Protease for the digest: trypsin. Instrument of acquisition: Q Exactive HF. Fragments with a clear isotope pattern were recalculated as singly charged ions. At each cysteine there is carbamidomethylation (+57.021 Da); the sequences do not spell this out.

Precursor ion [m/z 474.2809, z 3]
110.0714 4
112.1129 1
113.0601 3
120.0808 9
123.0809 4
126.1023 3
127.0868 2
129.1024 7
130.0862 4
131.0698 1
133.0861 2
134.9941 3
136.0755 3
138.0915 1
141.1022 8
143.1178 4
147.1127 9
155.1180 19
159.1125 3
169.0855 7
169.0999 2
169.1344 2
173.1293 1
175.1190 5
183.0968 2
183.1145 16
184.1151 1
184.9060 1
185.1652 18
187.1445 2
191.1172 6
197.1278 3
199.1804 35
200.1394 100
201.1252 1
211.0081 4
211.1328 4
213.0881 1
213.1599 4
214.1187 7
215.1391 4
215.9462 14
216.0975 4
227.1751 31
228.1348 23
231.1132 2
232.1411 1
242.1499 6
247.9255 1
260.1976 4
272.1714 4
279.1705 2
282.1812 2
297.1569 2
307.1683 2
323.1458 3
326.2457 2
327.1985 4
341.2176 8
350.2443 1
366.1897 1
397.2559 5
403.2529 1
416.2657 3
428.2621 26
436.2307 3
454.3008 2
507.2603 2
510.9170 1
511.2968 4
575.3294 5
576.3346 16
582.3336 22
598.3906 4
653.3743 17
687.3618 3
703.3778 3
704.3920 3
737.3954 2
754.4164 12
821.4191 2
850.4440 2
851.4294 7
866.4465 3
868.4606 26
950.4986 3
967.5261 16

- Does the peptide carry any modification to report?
  None to report.

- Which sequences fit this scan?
  NILLVNTAANHLK
How sure: 0.99
Close rivals: -

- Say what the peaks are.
  a(2) 200.14, internal IL-CO 199.18, internal IL 227.18, y(8) 868.46, b(2) 228.13, y(5) 582.33, internal LV-CO 185.17, y(6) 653.37, y(9) 967.53, y(7) 754.42, y(1) 147.11, b(3) 341.22, y(8)-NH3 851.43, internal VN 214.12, y(1)-H2O 129.10, y(3) 397.26, internal LV 213.16, y(4) 511.30, y(2) 260.20, internal NT 216.10, y(1)-NH3 130.09, imm. H 110.07, internal ANH 323.15, y(9)-NH3 950.50, internal ANHL 436.23, y(8)-H2O 850.44, internal LLV 326.25, b(4) 454.30, y(7)-NH3 737.40